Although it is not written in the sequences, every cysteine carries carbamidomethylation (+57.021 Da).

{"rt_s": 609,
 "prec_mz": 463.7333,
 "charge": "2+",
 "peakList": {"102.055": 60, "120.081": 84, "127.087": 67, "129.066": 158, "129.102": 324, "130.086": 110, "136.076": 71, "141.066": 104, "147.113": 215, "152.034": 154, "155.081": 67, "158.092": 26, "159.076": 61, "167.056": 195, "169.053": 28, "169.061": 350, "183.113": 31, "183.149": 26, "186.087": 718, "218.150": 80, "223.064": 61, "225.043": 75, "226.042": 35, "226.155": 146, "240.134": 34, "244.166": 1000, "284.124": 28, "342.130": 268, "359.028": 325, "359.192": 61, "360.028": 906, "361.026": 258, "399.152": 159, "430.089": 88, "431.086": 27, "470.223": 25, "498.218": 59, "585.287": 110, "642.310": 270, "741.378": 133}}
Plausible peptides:
- GQVGPEDPK (prob. 0.99)
Matched intensity: 59% | Backbone bonds with an ion: 6 of 8 | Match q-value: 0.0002 | Source protein: Opioid growth factor receptor (Ogfr, Q99PG2) | Taxon: Mus musculus | Observed mass: 925.452 Da | Residues the ladder does not order: G1-Q2, P5-E6
Identified fragments: immonium E (102.055); internal GP-CO (127.087); y1-H2O (129.102); y1-NH3 (130.086); y1 (147.113); internal GP (155.081); a2 (158.092); b2-NH3 (169.061); b2 (186.087); y2-H2O (226.155); y2 (244.166); internal GPE (284.124); internal PED (342.130); y3 (359.192); internal GPED (399.152); y4-H2O (470.223); y5 (585.287); y6 (642.310); y7 (741.378)

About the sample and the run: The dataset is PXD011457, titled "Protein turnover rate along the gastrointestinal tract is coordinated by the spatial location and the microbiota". Organism(s): Mus musculus. Conditions of this sample: treatment: germ-free. Proteins were digested with trypsin. For these spectra the fragmentation method was HCD.